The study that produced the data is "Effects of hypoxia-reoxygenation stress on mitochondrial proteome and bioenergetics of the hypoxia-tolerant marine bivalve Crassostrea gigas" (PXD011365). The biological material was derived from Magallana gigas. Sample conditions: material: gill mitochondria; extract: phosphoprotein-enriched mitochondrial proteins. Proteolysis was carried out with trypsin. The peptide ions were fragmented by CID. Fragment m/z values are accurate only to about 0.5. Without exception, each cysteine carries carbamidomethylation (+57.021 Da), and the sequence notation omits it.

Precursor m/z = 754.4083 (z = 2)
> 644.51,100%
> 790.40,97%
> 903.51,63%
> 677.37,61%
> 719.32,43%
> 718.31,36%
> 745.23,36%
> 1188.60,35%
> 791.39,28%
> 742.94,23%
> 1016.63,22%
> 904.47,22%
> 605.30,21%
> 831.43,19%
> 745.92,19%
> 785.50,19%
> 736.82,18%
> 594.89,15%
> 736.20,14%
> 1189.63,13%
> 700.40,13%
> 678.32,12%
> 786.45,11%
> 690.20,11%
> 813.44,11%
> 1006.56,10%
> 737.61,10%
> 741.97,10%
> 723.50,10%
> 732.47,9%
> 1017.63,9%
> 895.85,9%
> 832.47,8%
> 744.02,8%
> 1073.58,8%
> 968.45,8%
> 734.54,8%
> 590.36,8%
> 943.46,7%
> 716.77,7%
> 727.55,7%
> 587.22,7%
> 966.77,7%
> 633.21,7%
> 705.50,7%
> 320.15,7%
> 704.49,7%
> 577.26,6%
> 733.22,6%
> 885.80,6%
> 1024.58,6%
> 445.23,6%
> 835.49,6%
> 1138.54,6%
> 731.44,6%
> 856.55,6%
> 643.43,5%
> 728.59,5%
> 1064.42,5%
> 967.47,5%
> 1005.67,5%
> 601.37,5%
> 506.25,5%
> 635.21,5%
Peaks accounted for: 320.15 [b3], 577.26 [a6], 587.22 [b6-H2O], 590.36 [y5], 594.89 [y11++], 605.30 [b6], 644.51 [y12++], 677.37 [y6], 678.32 [y6 M+1], 700.40 [b7-H2O], 718.31 [b7], 745.23 [precursor-H2O++], 790.40 [y7], 791.39 [y7 M+1], 813.44 [b8-H2O], 831.43 [b8], 832.47 [b8 M+1], 903.51 [y8], 904.47 [y8 M+1], 1016.63 [y9], 1017.63 [y9 M+1], 1073.58 [y10], 1188.60 [y11], 1189.63 [y11 M+1]
Putative IDs:
1. GYVN(+0.98)GLIISNTTVR - secure
Modifications: deamidation on N4; Molecular formula: C66H110N18O22; Monoisotopic mass: 1506.8042 Da; Error: -1.4 ppm; Matched intensity: 64%; Backbone bonds with an ion: 8 of 13